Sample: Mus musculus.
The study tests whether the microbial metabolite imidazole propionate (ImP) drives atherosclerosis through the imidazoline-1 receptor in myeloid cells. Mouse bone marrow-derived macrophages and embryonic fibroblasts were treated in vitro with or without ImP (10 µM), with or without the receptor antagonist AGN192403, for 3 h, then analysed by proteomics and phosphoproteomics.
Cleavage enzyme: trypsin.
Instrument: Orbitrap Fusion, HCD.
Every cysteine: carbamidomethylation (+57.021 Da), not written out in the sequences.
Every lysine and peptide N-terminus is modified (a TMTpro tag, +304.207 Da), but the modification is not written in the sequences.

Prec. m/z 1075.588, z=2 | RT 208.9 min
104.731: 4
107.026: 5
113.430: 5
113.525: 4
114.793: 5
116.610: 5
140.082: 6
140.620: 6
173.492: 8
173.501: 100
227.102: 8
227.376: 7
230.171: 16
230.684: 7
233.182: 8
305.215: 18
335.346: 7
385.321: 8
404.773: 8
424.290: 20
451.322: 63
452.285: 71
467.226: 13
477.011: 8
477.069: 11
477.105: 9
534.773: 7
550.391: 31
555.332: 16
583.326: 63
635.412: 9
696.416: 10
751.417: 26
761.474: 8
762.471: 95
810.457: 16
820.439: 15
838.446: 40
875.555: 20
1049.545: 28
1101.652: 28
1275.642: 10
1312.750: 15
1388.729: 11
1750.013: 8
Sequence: FMPASPNPELPDVK, probability 99%
Modifications: only the fixed ones; Formula: C86[13C]14H158N18[15N]4O27S; Matched intensity: 68%; From protein: Vitamin D-binding protein (GC, Q3MHN5); Location: 313-326; Taxon: Bos taurus; Termini: one end was not made by the enzyme; Order not shown by the fragments: P3-A4, P6-N7, P8-E9, P11-D12
Ions assigned: y4 (762.471) | b1 (452.285) | b2 (583.326) | y1 (451.322) | b5 (838.446) | y2 (550.391) | y7 (1101.652) | b7 (1049.545) | b4 (751.417) | a1 (424.290) | y5 (875.555) | tag ion (305.215) | a5 (810.457) | a2 (555.332) | y9 (1312.750) | b5-H2O (820.439) | internal PASPN (467.226) | b10 (1388.729) | b9 (1275.642) | internal PE (227.102)